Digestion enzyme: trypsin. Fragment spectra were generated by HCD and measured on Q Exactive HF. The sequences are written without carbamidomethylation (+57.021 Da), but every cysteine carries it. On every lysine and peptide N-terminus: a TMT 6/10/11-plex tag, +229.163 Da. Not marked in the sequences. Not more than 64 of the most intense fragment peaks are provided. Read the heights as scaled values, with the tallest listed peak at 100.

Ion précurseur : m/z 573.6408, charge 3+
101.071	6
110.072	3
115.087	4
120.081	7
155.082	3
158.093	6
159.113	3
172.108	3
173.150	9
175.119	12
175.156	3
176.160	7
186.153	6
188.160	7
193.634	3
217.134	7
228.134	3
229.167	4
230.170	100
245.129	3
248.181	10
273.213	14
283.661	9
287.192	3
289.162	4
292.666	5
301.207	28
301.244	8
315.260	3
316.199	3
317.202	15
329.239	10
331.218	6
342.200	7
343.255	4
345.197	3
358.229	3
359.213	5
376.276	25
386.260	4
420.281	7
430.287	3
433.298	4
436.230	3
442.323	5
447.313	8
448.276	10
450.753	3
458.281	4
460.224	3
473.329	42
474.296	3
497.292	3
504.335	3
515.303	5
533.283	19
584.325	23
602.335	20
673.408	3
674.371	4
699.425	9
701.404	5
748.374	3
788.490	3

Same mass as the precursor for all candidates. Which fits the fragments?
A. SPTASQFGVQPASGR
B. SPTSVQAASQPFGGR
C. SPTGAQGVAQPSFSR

Answer: B
Ion types: b and y; matched: 3 for A, 9 for B and 3 for C.

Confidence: secure
Peak annotations:
y1	175.119
y3	289.162
y4	436.230
y5	533.283
y7	748.374
b1	317.202
b3	515.303
b4	602.335
b5	701.404
y1-NH3	158.093
b3-H2O	497.292
b4-H2O	584.325
a2	386.260
a5	673.408
imm. Q	101.071
imm. F	120.081
tag ion	230.170